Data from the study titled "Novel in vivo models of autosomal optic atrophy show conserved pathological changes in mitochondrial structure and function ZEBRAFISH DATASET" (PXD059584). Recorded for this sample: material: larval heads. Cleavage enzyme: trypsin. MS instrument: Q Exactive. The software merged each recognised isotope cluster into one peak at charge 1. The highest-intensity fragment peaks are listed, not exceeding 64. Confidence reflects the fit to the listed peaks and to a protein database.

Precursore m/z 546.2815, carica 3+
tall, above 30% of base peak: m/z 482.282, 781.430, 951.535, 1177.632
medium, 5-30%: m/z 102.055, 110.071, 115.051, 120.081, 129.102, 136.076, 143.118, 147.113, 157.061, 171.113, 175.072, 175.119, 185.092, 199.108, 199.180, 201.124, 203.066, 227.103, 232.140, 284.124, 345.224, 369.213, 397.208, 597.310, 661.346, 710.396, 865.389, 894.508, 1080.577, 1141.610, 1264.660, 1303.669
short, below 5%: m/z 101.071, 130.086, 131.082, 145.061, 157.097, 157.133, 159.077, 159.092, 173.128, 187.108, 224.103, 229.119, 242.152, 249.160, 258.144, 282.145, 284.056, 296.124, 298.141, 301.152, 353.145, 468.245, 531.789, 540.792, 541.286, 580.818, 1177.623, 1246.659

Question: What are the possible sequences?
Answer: SDIGSPEGIAIDHLGR, probability 99%

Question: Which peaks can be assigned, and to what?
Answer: y1 175.119 | y2 232.140 | y3 345.224 | y4 482.282 | y5 597.310 | y6 710.396 | y7 781.430 | y8 894.508 | y9 951.535 | y10 1080.577 | y10++ 540.792 | y11 1177.632 | y12 1264.660 | y13++ 661.346 | b2 203.066 | y10-H2O++ 531.789 | y12-H2O 1246.659 | y13-H2O 1303.669 | b3-H2O 298.141 | a2 175.072 | IG-CO internal 143.118 | GS internal 145.061 | SP-CO internal 157.097 | IG internal 171.113 | SP internal 185.092 | PE-CO internal 199.108 | DI-CO internal 201.124 | PE internal 227.103 | DI internal 229.119 | IGS internal 258.144 | PEG internal 284.124 | PEGI internal 397.208 | PEGIA internal 468.245 | imm. E 102.055 | imm. H 110.071